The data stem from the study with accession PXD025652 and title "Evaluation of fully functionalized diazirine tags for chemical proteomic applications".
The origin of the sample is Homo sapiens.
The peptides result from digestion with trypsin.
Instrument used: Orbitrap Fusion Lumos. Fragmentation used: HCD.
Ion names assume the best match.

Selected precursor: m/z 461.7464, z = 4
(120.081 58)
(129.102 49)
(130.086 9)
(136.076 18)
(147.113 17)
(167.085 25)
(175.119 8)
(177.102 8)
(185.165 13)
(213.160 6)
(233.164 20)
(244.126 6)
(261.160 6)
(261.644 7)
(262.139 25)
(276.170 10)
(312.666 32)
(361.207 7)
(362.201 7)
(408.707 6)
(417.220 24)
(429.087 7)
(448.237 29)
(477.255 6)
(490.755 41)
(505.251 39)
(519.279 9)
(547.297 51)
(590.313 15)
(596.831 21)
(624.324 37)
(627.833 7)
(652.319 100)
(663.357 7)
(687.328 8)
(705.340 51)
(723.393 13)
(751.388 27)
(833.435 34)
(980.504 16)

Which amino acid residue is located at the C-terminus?
It is lysine (K).

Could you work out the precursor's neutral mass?
1842.956 Da, found by subtracting 1.00728 from the m/z and multiplying the difference by 4.

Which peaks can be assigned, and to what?
147.113	y1
262.139	y2
361.207	y3
519.279	y5
590.313	y6
705.340	y7
833.435	y8
417.220	y8 2+
980.504	y9
490.755	y9 2+
547.297	y10 2+
596.831	y11 2+
505.251	b5
652.319	b6
751.388	b7
627.833	b11 2+
663.357	b12 2+
129.102	y1-H2O
130.086	y1-NH3
244.126	y2-H2O
687.328	y7-H2O
408.707	y8-NH3 2+
477.255	a5
624.324	a6
723.393	a7
185.165	int. VL-CO
213.160	int. VL
233.164	int. LF-CO
261.160	int. LF
276.170	int. FK
120.081	Imm-F

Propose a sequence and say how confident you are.
  SRGFGFVLFKDAASVDK (0.99)

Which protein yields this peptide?
Heterogeneous nuclear ribonucleoprotein D-like (HNRNPDL, O14979), residues 188 to 204.

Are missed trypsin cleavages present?
2 missed, following R2 and K10.